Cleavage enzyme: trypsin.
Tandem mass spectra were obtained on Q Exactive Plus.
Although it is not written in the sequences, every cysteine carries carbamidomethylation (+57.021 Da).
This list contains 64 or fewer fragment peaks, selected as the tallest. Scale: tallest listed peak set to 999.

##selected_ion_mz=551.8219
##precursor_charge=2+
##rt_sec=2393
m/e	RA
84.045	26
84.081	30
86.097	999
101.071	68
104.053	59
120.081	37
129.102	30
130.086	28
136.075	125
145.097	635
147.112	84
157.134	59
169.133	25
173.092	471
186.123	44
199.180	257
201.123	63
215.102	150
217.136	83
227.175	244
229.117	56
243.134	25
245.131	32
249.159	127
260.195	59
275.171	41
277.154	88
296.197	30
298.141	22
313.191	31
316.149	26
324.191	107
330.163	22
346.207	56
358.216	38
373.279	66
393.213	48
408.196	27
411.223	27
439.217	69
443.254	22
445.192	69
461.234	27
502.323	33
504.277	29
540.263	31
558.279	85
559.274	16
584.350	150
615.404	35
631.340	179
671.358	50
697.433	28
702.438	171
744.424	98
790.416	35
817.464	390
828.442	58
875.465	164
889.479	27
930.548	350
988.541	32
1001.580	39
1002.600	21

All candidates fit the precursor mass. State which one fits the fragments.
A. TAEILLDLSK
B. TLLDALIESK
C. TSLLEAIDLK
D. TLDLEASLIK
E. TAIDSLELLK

TAIDSLELLK, candidate E.

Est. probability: 99%
Marked peaks: 86.10 imm(L/I), 145.10 a(2), 173.09 b(2), 817.46 y(7), 930.55 y(8), 199.18 internal LL-28, 227.18 internal LL, 702.44 y(6), 147.11 y(1), 445.19 internal DSLE, 373.28 y(3), 201.12 internal SL, 260.20 y(2), 229.12 internal ID, 1001.58 y(9), 615.40 y(5), 502.32 y(4), 84.08 imm(K-17), 129.10 y(1)-18, 130.09 y(1)-17, 84.05 imm(E-18), 316.15 internal IDS, 243.13 internal LE, 298.14 internal IDS-18, 330.16 internal SLE